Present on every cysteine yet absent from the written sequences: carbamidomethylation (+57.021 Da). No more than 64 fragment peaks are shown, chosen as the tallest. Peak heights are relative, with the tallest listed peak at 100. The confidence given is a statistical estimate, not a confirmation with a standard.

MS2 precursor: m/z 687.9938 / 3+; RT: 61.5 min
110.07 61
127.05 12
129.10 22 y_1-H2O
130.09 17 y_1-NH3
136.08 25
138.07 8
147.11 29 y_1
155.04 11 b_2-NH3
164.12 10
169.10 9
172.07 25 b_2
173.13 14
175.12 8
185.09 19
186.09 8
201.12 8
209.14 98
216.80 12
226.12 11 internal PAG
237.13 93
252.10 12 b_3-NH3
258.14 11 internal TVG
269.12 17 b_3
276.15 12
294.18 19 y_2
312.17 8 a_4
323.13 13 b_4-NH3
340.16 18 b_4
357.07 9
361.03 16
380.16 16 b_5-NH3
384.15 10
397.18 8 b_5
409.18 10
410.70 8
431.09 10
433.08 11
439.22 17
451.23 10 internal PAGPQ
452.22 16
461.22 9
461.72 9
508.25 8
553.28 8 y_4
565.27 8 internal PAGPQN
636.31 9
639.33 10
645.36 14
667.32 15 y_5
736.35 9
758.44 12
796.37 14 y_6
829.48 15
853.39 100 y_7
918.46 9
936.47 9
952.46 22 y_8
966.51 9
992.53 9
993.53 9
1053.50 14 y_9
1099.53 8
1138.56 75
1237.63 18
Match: GNPAGPQNATTTVGENMQFK (secure, 99%)
Calculated monoisotopic mass: 2060.9586 Da
Precursor error: +0.5 ppm
Intensity explained: 36%
Source protein: Eukaryotic translation initiation factor 3 subunit G (TIF35, A0A0F7SGP7)
Measured neutral mass: 2060.960 Da
Residues the ladder does not order: G1-N2, P6-T11, M17-Q18
Probable second peptide in the scan: HVGDVVESLYEK (2+), giving 237.13 = b_2, 276.15 = y_2, 409.18 = b_4, 439.22 = y_3, 508.25 = b_5, 639.33 = y_5, 966.51 = y_8, 1099.53 = b_10, 1138.56 = y_10, 1237.63 = y_11

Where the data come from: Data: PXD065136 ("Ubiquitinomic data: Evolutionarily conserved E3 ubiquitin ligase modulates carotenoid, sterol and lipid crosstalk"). The origin of the sample is Phaffia rhodozyma. enzyme=trypsin. Measured on Q Exactive HF-X (HCD).